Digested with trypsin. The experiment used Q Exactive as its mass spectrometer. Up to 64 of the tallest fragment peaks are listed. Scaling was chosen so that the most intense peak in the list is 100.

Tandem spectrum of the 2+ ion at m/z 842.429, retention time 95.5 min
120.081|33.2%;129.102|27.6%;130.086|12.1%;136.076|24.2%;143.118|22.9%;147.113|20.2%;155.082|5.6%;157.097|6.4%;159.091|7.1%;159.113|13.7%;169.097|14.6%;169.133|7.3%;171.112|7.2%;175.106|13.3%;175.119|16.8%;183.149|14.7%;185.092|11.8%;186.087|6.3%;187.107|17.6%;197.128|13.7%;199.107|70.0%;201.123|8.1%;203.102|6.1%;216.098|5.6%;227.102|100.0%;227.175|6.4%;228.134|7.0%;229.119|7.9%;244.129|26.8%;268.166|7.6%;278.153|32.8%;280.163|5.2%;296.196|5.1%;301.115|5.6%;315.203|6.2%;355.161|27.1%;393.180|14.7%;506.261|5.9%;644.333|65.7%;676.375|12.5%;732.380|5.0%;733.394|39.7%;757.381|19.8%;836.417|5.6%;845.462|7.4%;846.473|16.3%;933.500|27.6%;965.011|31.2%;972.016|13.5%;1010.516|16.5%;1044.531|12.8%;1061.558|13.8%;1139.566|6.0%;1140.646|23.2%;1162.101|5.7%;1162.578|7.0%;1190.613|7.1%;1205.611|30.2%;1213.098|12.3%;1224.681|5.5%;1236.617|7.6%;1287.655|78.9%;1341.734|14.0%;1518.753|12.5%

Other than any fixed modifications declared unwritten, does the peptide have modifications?
Negative.

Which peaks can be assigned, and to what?
147.113 y1 | 278.153 y2 | 393.180 y3 | 506.261 y4 | 676.375 y6 | 733.394 y7 | 846.473 y8 | 933.500 y9 | 1061.558 y10 | 1190.613 y11 | 1287.655 y12 | 644.333 y12²⁺ | 757.381 y14²⁺ | 171.112 b2 | 268.166 b3 | 129.102 y1-H2O | 130.086 y1-NH3 | 1044.531 y10-NH3 | 143.118 a2 | 228.134 int. LGG | 355.161 int. PEQ

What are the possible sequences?
GLPEPEQSLGGLLDMK
Est. probability: 0.90
Not ruled out: -